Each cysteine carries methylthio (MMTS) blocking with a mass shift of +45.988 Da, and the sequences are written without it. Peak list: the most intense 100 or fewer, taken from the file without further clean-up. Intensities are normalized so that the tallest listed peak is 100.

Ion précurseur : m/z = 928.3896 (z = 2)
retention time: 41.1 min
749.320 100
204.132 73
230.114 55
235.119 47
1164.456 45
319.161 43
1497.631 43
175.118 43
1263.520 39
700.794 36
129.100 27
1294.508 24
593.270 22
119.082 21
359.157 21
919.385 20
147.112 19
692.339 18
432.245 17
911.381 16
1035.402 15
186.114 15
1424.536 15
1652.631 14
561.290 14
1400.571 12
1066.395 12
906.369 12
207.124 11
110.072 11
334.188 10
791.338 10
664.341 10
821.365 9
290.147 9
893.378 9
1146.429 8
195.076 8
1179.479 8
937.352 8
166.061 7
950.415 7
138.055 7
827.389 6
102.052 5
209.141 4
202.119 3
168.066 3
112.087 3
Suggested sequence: TQEPHVEEDDDELDGK (confidence 0.90)
PTMs: none
Precursor error: -5.9 ppm
Explained intensity: 76%
Backbone bonds with an ion: 13 of 15
Protein: Rho GDP dissociation inhibitor beta (ARHGDIB, F1NLT8)
Measured neutral mass: 1854.765 Da
Fragment annotation: imm H 110.072, y1 147.112, a2 202.119, y2 204.132, int PH-CO 207.124, b2 230.114, int PH 235.119, y3 319.161, int PHV 334.188, b3 359.157, y4 432.245, y5 561.290, b5 593.270, a6 664.341, b6 692.339, y12²⁺ 700.794, y13²⁺ 749.320, y7 791.338, b7 821.365, y8 906.369, precursor-H2O²⁺ 919.385, b8 950.415, y9 1035.402, y10-H2O 1146.429, y10 1164.456, y11 1263.520, y12 1400.571, b12 1424.536, y13 1497.631, b14 1652.631

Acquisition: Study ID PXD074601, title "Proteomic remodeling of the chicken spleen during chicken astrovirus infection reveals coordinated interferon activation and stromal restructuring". Sample organism: Gallus gallus. The study asks how chicken astrovirus infection, linked to white chick syndrome, changes the spleen proteome. Twenty-one-day-old specific-pathogen-free White Leghorn chickens were orally infected with the virus or given PBS, and spleens taken 4 days later were compared by label-free quantitative proteomics and integrated with earlier RNA-seq data. Enzymatic digestion was performed using trypsin. Instrument: Q Exactive.